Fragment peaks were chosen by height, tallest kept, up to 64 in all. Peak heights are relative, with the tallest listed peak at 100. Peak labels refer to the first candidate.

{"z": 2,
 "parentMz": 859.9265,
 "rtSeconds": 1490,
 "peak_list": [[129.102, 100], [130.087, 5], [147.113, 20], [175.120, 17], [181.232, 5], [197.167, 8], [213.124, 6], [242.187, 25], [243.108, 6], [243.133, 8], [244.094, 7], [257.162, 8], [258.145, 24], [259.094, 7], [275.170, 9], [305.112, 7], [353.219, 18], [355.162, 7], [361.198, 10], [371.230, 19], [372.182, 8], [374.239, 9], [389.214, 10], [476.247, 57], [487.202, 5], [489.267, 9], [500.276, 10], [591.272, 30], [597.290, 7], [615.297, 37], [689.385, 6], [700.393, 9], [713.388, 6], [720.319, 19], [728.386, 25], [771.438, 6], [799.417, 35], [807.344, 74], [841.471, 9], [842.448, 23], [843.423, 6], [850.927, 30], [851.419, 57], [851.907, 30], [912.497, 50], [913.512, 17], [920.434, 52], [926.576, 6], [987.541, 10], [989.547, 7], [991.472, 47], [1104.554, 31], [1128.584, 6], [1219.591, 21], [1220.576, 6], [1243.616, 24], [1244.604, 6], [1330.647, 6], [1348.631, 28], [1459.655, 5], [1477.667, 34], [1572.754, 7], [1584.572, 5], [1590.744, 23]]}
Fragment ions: [(129.10, "y1-H2O"), (130.09, "y1-NH3"), (147.11, "y1"), (242.19, "b2"), (243.11, "internal NQ"), (243.13, "internal LE"), (257.16, "y2-H2O"), (258.15, "y2-NH3"), (259.09, "internal EE"), (275.17, "y2"), (353.22, "b3-H2O"), (371.23, "b3"), (372.18, "y3-NH3"), (389.21, "y3"), (476.25, "y4"), (487.20, "internal LEED"), (500.28, "b4"), (591.27, "y5"), (597.29, "b5-H2O"), (615.30, "b5"), (700.39, "a6"), (720.32, "y6"), (728.39, "b6"), (799.42, "b7"), (807.34, "y7"), (850.93, "p-H2O++"), (851.42, "p-NH3++"), (912.50, "b8"), (920.43, "y8"), (991.47, "y9"), (1104.55, "y10"), (1128.58, "b10"), (1219.59, "y11"), (1243.62, "b11"), (1330.65, "b12"), (1348.63, "y12"), (1459.66, "y13-H2O"), (1477.67, "y13"), (1572.75, "b14"), (1590.74, "y14")]
Rank 1: KLEEDLALSEDSNQK, 0.99
Modified residues: none; Formula: C71H119N19O30; Mass error: +0.8 ppm; Matched intensity: 81%; Backbone bonds with an ion: 14 of 14; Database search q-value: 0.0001; Protein match: Myosin heavy chain, non-muscle (PSYICH_LOCUS2261, A0A9P0CKH4); Measured neutral mass: 1717.838 Da; Order taken from the database: none

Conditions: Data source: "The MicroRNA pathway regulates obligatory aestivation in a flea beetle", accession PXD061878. The material is from Psylliodes chrysocephalus. Sample details: material: whole body, adult females (pool of 4). Proteolysis was carried out with trypsin. Fragmentation was carried out by HCD, with Q Exactive as the instrument.